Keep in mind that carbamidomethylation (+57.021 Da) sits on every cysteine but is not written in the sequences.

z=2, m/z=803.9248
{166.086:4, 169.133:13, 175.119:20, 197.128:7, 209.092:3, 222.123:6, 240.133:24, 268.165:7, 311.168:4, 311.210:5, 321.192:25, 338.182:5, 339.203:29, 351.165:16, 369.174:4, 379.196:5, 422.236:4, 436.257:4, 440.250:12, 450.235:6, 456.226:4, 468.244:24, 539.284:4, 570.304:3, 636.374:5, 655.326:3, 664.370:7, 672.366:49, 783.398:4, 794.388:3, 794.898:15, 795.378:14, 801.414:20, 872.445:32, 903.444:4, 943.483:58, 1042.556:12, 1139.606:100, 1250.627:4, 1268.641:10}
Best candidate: (pyro)-QKVEPVAAEPSIAER (prob. 0.99)
Calculated mass: 1605.8362 Da | Error: -0.7 ppm | Matched intensity: 84% | Cleavages seen: 9 of 14 | Species: Cupriavidus metallidurans | Precursor neutral mass: 1605.835 Da | Order taken from the database: Q1-K2, P10-E14
Explained peaks:
- 169.133: PV-CO internal
- 175.119: y1+
- 197.128: PV internal
- 222.123: b2-H2O+
- 240.133: b2+
- 268.165: PVA internal
- 311.210: a3+
- 321.192: b3-H2O+
- 339.203: b3+
- 369.174: AAEP internal
- 440.250: a4+
- 450.235: b4-H2O+
- 468.244: b4+
- 570.304: y11++
- 636.374: a6+
- 664.370: b6+
- 672.366: y6+
- 783.398: y7-H2O+
- 801.414: y7+
- 872.445: y8+
- 943.483: y9+
- 1042.556: y10+
- 1139.606: y11+
- 1250.627: y12-H2O+
- 1268.641: y12+

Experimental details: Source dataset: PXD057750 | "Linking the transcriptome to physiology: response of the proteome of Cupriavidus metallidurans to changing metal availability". The analysed material came from Cupriavidus metallidurans CH34. Sample conditions: medium: Tris-buffered mineral salt medium with sodium gluconate. The protein sample was treated with trypsin for digestion. How were the spectra acquired? On Orbitrap Exploris 480, using HCD.